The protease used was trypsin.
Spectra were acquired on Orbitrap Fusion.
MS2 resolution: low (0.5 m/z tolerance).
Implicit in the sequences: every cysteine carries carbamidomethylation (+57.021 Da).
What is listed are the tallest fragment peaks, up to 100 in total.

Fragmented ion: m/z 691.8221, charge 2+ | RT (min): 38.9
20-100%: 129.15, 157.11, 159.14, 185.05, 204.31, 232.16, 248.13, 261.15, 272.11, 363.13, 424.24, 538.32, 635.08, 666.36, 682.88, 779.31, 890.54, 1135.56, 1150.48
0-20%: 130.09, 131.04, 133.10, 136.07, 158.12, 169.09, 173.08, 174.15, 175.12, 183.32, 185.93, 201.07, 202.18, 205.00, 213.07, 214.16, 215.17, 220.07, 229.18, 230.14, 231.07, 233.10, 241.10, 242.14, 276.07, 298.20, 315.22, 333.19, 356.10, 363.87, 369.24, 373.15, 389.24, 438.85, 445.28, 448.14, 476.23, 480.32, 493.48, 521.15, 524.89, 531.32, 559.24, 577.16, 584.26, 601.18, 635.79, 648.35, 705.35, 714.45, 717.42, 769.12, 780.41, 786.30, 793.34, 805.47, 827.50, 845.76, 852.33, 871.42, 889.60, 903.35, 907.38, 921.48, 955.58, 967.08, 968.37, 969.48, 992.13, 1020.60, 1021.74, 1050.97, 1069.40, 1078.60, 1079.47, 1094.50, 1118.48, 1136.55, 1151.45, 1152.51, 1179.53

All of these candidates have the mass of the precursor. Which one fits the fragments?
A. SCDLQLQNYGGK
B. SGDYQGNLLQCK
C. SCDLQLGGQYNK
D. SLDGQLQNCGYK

SCDLQLQNYGGK, choice A.

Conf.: firm
Peaks accounted for: 129.15: y1-H2O+; 136.07: immonium Y; 204.31: y2+; 220.07: a2+; 231.07: b2-NH3+; 248.13: b2+; 261.15: y3+; 363.13: b3+; 424.24: y4+; 448.14: a4+; 476.23: b4+; 538.32: y5+; 648.35: y11++ or y6-H2O+; 666.36: y6+; 682.88: precursor-H2O++; 717.42: b6+; 779.31: y7+; 780.41: y7+ 13C; 827.50: b7-H2O+; 907.38: y8+; 1020.60: y9+; 1094.50: a9+; 1118.48: y10-NH3+; 1135.56: y10+; 1136.55: y10+ 13C; 1179.53: b10+